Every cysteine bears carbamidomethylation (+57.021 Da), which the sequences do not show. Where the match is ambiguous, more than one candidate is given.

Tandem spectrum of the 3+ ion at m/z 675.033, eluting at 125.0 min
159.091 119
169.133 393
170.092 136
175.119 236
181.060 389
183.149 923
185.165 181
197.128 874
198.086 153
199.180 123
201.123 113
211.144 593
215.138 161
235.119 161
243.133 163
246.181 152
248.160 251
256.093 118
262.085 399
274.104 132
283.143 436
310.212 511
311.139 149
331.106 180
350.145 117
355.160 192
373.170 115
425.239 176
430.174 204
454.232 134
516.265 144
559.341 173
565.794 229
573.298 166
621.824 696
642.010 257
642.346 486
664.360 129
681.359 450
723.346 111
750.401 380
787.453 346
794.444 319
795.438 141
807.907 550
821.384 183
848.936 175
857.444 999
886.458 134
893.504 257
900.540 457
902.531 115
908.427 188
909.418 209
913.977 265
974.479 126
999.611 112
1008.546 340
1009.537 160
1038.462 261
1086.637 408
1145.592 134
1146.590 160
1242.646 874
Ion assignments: 169.133 = a2, 183.149 = int(PI-CO), 197.128 = b2, 201.123 = int(TV), 211.144 = int(PI), 235.119 = int(PH), 248.160 = y2, 256.093 = int(DGT-H2O), 274.104 = int(DGT), 310.212 = b3, 350.145 = int(PHD), 373.170 = int(VDGT), 425.239 = int(PIVD), 565.794 = b11++, 573.298 = y11++, 621.824 = y12++, 642.010 = y19+++, 642.346 = y19+++ isotope, 664.360 = b7-H2O, 681.359 = y7, 750.401 = y15++, 794.444 = y8, 807.907 = y16++, 848.936 = y17-NH3++, 857.444 = y17++, 893.504 = y9, 913.977 = y18++, 1008.546 = y10, 1145.592 = y11, 1146.590 = y11 isotope, 1242.646 = y12
Plausible peptides:
* VPIVDGTVPHDVIGTFGATK	99%
Mods: none; Molecular formula: C92H147N23O28; Calculated monoisotopic mass: 2022.0786 Da; Explained intensity: 63%; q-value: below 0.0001; Precursor neutral mass: 2022.077 Da

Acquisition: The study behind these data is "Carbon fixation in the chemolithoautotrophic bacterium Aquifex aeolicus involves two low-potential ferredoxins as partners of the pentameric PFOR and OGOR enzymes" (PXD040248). The sample originates from Aquifex aeolicus. Sample details: strain: VF5; material: cells; medium: SME mineral medium with thiosulfate under H2/CO2; time: late exponential phase; extract: total protein extract (5% SDS), S-Trap digestion. Protein digestion was performed with trypsin. MS/MS on Q Exactive, fragmentation by HCD.